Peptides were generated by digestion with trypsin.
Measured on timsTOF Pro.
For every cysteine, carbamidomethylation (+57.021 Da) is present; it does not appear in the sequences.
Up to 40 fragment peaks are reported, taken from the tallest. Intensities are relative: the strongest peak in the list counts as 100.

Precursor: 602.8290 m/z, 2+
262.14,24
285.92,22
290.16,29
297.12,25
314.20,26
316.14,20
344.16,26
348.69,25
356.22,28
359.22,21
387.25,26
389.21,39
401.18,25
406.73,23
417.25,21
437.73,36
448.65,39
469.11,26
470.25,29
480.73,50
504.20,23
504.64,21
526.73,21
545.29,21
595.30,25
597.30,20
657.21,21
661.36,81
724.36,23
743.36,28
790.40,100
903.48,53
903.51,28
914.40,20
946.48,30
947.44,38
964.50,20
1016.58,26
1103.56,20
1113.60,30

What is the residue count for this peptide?
The peptide is 10 residues long.

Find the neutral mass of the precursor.
The neutral mass is 1203.643 Da, from (m/z − 1.00728) × 2.

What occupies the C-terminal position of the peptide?
That is arginine (R).

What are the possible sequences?
TSLLELMIER (almost certain, 99%)

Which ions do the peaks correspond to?
internal SLL 314.20; internal LLE 356.22; y3 417.25; y5 661.36; y6 790.40; y7 903.51; y8 1016.58

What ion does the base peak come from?
The signal at m/z 790.40 corresponds to y6, namely the last 6 residues (ELMIER), charge 1+.

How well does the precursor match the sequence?
Theoretical m/z = 602.8339, thus error = -8.2 ppm.